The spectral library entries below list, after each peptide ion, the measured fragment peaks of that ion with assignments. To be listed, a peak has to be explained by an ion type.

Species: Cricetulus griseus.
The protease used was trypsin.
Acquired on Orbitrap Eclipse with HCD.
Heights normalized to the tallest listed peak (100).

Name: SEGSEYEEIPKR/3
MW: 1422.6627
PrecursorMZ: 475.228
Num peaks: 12
175.119 56 y1
189.086 100 a2
217.082 50 b2
256.093 25 b3-H2O
400.266 81 y3
467.754 27 y7(2+)
513.352 22 y4
575.790 14 y9(2+)
604.300 55 y10(2+)
642.393 32 y5
771.434 56 y6
934.505 28 y7
Estimated probability: 0.98